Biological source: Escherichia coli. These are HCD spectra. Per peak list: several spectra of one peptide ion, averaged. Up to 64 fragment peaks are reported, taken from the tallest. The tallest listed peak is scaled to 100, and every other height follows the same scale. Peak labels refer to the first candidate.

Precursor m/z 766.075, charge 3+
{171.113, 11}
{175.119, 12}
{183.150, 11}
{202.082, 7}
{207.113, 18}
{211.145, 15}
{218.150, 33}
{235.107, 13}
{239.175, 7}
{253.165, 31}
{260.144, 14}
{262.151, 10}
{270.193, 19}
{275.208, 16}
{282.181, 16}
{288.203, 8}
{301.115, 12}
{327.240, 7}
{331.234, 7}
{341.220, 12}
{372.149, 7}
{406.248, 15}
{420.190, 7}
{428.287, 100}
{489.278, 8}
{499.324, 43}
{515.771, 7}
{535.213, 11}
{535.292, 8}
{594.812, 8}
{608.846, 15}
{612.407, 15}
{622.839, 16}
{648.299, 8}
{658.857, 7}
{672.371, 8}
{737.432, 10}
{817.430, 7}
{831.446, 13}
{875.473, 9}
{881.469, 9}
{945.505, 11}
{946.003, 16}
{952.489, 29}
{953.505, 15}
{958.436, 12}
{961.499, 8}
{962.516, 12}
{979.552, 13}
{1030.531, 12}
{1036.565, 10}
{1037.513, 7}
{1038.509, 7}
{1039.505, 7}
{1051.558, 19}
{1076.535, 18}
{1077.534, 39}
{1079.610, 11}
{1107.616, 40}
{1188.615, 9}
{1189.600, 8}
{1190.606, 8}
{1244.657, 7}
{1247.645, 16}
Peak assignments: b3-H2O++ at 175.119 | b2-NH3 at 253.165 | b2 at 270.193 | y2 at 275.208 | y3 at 406.248 | y4 at 535.292 | b12++ at 622.839 | b13++ at 672.371 | b7 at 737.432 | b17++ at 881.469 | b18++ at 946.003 | b9-NH3 at 962.516 | b9 at 979.552 | b10 at 1036.565 | a11 at 1079.610 | b11 at 1107.616 | y10 at 1189.600 | y10 isotope at 1190.606 | b12 at 1244.657
Top candidate: LRPGAELLEGAHVGN[Deamidated]FVEMKK, confident
PTMs: deamidation on N15
Chemical formula: C102H166N28O30S
Explained intensity: 28%
Bond coverage: 10 of 20
Protein match: Bifunctional protein GlmU (glmU, P0ACC7)
Residues whose order the peaks leave open: L1-R2, P3-L7, L8-E9, G14-V17